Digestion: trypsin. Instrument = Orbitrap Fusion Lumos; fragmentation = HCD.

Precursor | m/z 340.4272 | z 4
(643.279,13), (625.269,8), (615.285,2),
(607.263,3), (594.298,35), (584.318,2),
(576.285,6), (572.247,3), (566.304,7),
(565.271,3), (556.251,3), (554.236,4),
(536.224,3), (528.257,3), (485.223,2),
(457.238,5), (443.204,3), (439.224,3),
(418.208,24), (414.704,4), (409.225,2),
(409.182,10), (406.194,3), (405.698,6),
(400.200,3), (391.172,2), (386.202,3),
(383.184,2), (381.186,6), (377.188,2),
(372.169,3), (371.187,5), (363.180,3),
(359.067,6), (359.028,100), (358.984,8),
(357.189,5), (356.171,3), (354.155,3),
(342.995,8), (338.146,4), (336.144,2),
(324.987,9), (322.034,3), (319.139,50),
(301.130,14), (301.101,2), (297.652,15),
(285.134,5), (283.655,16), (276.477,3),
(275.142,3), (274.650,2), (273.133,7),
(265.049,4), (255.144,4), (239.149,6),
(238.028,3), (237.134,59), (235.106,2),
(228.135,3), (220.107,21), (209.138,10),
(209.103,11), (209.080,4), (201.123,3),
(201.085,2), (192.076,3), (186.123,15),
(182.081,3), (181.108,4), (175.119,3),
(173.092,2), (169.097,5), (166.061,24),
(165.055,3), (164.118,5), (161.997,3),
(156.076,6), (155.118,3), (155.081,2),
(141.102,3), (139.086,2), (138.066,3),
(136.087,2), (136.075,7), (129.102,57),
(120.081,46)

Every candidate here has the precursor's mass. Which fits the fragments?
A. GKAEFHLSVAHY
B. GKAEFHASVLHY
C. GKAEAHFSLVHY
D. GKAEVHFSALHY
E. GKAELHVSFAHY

C fits best.

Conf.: 0.99
Fragment ions: 120.081 b3-H2O++, 136.075 imm Y, 169.097 b2-NH3, 182.081 y1, 186.123 b2, 239.149 b3-H2O, 297.652 b6++, 301.130 y2-H2O, 319.139 y2, 338.146 internal EAH, 354.155 internal HFS-H2O, 356.171 internal AHF, 371.187 b7++, 372.169 internal HFS, 386.202 b4, 400.200 y3-H2O, 405.698 b8-H2O++, 406.194 b8-NH3++, 409.182 internal AEAH, 414.704 b8++, 418.208 y3, 439.224 b5-H2O, 443.204 internal AHFS, 457.238 b5, 566.304 a6, 576.285 b6-H2O, 594.298 b6